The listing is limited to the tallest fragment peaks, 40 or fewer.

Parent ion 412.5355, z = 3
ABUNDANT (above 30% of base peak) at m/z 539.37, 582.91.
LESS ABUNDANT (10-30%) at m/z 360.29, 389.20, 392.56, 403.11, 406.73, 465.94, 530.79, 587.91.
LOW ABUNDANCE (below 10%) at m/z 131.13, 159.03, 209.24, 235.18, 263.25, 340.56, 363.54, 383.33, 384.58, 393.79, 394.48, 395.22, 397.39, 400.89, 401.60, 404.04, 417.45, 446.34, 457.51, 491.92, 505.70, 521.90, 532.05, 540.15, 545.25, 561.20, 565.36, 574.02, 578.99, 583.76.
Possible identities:
1. ASFNHFDKNR - very high, 99%
Modified residues: none
Precursor error: +0.3 ppm
Backbone bonds with an ion: 3 of 9
Protein's organism: Bemisia tabaci
Neutral mass: 1234.585 Da
Assignments: 159.03 b2, 360.29 y8+++, 389.20 y9+++, 403.11 b4-NH3, 404.04 b4-NH3 isotope, 406.73 precursor-H2O+++, 465.94 y7++, 539.37 y8++, 582.91 y9++

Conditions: Organism of origin: Bemisia tabaci. Conditions of this sample: material: whole adult insects; medium: cotton seedlings. Peptides were generated by digestion with trypsin. Source instrument: LTQ Orbitrap Velos. Fragment m/z values are accurate only to about 0.5.